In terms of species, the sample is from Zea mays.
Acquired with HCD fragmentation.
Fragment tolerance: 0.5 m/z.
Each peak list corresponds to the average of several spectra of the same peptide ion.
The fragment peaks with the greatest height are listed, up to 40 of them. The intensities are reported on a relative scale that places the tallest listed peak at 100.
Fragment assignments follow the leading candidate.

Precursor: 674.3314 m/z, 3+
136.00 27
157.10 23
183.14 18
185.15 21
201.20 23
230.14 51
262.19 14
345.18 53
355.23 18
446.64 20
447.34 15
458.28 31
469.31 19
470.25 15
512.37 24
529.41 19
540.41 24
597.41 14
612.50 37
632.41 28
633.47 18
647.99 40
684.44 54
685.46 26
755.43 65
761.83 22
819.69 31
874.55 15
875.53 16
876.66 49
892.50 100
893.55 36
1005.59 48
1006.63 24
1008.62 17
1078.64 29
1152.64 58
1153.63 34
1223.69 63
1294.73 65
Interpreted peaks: 684.44: y5; 755.43: y6 +A; 892.50: y7 +H; 1005.59: y8 +L; 1152.64: y9 +F; 1223.69: y10 +A; 612.50: y10 2+; 1294.73: y11 +A; 647.99: y11 2+; 761.83: y13 2+ +DL; 819.69: y14 2+ +D; 876.66: y15 2+ +N; 874.55: y7-H2O; 875.53: y7-NH3; 597.41: b6-NH3; 685.46: y5 isotope; 893.55: y7 isotope; 1006.63: y8 isotope; 1153.63: y9 isotope
Shortlist:
- IGVNDDLAAFLHAYMENK	very high
Molecular formula: C90H137N23O28S
Monoisotopic mass: 2019.9724 Da
Bonds covered: 10 of 17